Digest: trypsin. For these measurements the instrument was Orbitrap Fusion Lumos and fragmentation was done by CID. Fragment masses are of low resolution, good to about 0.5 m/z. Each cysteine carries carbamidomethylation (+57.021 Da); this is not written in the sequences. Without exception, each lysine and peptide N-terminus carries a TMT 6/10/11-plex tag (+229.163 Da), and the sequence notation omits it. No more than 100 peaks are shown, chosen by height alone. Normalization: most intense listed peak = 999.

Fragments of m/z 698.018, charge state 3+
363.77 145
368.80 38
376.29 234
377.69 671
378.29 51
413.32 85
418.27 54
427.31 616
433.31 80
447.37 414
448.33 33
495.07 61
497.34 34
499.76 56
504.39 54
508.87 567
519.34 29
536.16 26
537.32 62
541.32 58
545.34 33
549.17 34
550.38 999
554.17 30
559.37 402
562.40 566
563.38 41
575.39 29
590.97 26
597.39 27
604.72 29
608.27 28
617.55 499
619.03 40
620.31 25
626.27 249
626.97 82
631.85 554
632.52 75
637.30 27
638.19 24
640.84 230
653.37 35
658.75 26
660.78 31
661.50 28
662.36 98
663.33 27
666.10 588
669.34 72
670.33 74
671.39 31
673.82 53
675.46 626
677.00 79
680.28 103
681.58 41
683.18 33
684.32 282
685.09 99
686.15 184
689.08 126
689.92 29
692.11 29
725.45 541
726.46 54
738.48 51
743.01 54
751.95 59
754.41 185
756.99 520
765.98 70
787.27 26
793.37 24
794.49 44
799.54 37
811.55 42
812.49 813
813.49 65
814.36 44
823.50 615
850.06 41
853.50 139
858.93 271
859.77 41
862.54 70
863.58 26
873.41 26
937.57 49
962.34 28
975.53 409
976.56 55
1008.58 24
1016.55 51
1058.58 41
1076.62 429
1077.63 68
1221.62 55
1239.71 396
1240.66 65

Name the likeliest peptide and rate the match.
GASGDHVYTYSYDAK (99%)

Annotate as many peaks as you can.
mz,ion
376.29,y1+
447.37,y2+
562.40,y3+
725.45,y4+
812.49,y5+
975.53,y6+
1076.62,y7+
1239.71,y8+
620.31,y8++
738.48,y10++
754.41,b6+
377.69,b6++
853.50,b7+
1016.55,b8+
508.87,b8++
559.37,b9++
640.84,b10++
684.32,b11++
823.50,b13++
545.34,y3-NH3+
794.49,y5-H2O+
631.85,b10-H2O++
675.46,b11-H2O++
756.99,b12-H2O++
427.31,b7++ or b3-H2O+
550.38,y12+++ or b9-H2O++
858.93,b14++ or y13-H2O++
448.33,y2+ isotope
563.38,y3+ isotope
813.49,y5+ isotope
976.56,y6+ isotope
1077.63,y7+ isotope
1240.66,y8+ isotope